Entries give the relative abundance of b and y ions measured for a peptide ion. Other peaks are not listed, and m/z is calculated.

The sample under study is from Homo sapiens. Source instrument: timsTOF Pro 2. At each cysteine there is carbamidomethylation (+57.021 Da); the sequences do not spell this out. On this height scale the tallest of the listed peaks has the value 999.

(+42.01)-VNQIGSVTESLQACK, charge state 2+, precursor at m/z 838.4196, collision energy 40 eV
936.445 <999> (y8)
378.181 <726> (y3)
307.143 <674> (y2)
1179.567 <627> (y11)
1035.514 <534> (y9)
835.398 <407> (y7)
706.355 <389> (y6)
970.484 <383> (b9)
619.323 <354> (y5)
1420.710 <337> (y13)
1122.546 <279> (y10)
1292.651 <52> (y12)

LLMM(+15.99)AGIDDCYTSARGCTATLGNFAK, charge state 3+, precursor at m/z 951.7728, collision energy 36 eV
1175.034 <999> (y22 2+)
1054.462 <831> (y19 2+)
1314.072 <733> (y24 2+)
505.251 <668> (b4)
1248.551 <652> (y23 2+)
1139.515 <624> (y21 2+)
576.288 <554> (b5)
633.310 <467> (b6)
746.394 <461> (b7)
1111.004 <440> (y20 2+)
922.499 <380> (y9)
939.435 <201> (y17 2+)
861.421 <130> (b8)

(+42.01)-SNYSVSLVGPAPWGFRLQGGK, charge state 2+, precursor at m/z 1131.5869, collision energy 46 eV
1046.515 <999> (b10)
389.214 <952> (y4)
494.188 <795> (b4)
1400.684 <692> (b13)
1145.621 <621> (y10)
892.441 <574> (b8)
593.257 <503> (b5)
680.289 <496> (b6)
793.373 <472> (b7)
407.156 <362> (b3)
1370.733 <330> (y13)

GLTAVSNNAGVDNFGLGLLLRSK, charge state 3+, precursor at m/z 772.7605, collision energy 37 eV
938.008 <999> (y18 2+)
987.542 <562> (y19 2+)
780.449 <475> (y15 2+)
343.198 <471> (b4)
786.520 <437> (y7)
837.470 <420> (y16 2+)
744.930 <404> (y14 2+)
894.492 <387> (y17 2+)
1023.061 <336> (y20 2+)
272.160 <327> (b3)
1217.736 <323> (y11)
442.266 <296> (b5)
1073.584 <221> (y21 2+)
666.885 <212> (y12 2+)
716.420 <203> (y13 2+)
478.816 <199> (y9 2+)
529.298 <192> (b6)
643.341 <185> (b7)
885.442 <179> (b10)
956.625 <179> (y9)
365.253 <177> (y6 2+)
616.414 <172> (y5)
1360.649 <164> (b14)
609.372 <159> (y11 2+)
899.604 <135> (y8)
1559.890 <115> (y15)
1332.763 <93> (y12)
1103.693 <84> (y10)
1488.853 <80> (y14)
390.246 <77> (y3)
503.330 <75> (y4)
729.498 <69> (y6)
1431.832 <16> (y13)

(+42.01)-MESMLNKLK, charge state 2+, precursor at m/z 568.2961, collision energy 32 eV
833.491 <999> (y7)
746.459 <565> (y6)
390.133 <491> (b3)
303.101 <453> (b2)
521.173 <395> (b4)
615.419 <376> (y5)
260.197 <280> (y2)
502.335 <273> (y4)
962.534 <241> (y8)
989.479 <212> (b8)
634.258 <122> (b5)

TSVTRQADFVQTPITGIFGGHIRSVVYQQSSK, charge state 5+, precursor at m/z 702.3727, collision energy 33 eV
773.410 <999> (y14 2+)
370.682 <978> (y6 2+)
545.304 <870> (b5)
846.944 <752> (y15 2+)
667.839 <698> (b12 2+)
716.389 <591> (y12 2+)
503.751 <516> (b9 2+)
617.315 <516> (b11 2+)
1181.627 <505> (y10)
931.997 <500> (y17 2+)
1039.063 <494> (y19 2+)
1087.589 <489> (y20 2+)
449.235 <473> (y4)
673.363 <424> (b6)
740.357 <419> (y6)
1025.526 <403> (y9)
1138.113 <398> (y21 2+)
982.521 <365> (y18 2+)
744.400 <360> (b7)
859.427 <290> (b8)
1006.495 <285> (b9)
553.285 <215> (b10 2+)
1105.564 <48> (b10)

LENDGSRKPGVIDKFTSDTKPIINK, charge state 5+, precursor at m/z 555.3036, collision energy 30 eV
633.844 <999> (b12 2+)
828.939 <999> (b15 2+)
407.263 <973> (y7 2+)
527.767 <868> (b10 2+)
374.240 <835> (y3)
487.324 <835> (y4)
508.293 <828> (y9 2+)
292.692 <782> (y5 2+)
464.777 <717> (y8 2+)
980.492 <710> (b18 2+)
584.377 <703> (y5)
243.134 <697> (b2)
691.357 <683> (b13 2+)
261.156 <664> (y2)
696.398 <664> (y12 2+)
900.453 <611> (b8)
937.025 <572> (y17 2+)
753.912 <545> (y13 2+)
755.405 <539> (b14 2+)
879.463 <532> (b16 2+)
632.351 <526> (y11 2+)
810.454 <526> (y14 2+)
1015.578 <486> (y9)
1143.590 <453> (b21 2+)
499.257 <440> (b9 2+)
1116.626 <421> (y10)
357.177 <414> (b3)
813.519 <394> (y7)
712.472 <329> (y6)
1208.663 <59> (y22 2+)